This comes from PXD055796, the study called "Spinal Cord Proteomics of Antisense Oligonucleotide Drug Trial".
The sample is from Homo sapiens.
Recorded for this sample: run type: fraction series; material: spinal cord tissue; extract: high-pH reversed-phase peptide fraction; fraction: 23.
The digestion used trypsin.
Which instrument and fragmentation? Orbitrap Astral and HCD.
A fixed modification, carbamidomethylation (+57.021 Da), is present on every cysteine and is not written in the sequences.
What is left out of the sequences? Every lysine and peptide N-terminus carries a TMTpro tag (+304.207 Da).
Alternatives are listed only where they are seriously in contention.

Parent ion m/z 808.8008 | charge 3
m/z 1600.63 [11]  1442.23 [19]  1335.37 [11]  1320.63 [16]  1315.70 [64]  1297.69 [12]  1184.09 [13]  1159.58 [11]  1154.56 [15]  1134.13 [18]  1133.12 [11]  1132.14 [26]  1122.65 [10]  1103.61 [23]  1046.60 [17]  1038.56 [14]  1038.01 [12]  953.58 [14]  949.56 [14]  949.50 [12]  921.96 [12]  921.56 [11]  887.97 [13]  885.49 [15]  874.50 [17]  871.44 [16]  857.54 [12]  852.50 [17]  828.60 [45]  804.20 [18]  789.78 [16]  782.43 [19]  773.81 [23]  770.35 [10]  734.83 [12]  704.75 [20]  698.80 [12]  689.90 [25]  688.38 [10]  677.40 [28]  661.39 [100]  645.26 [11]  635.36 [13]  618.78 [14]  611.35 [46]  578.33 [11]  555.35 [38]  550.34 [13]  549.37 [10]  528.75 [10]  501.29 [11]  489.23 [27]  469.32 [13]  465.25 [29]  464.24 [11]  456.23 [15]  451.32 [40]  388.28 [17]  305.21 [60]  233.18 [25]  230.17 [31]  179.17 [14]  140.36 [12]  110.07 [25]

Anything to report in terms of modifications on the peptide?
No, none.

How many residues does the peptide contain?
Length: 13 residues.

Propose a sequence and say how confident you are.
{"CIVKPDGPPQLCK": "99%"}

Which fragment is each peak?
- 305.21: whole tag
- 451.32: y(1)
- 465.25: b(1)
- 550.34: a(2)
- 555.35: b(4)^2
- 578.33: b(2)
- 611.35: y(2)
- 661.39: b(6)^2
- 677.40: b(3)
- 689.90: b(7)^2
- 852.50: y(4)
- 874.50: y(10)^2
- 949.56: y(5)
- 1046.60: y(6)
- 1103.61: y(7)
- 1297.69: y(9)-18
- 1315.70: y(9)

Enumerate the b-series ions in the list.
b1, b2, b3, b4, b6 and b7.

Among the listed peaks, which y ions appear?
y1, y2, y4, y5, y6, y7, y9 and y10.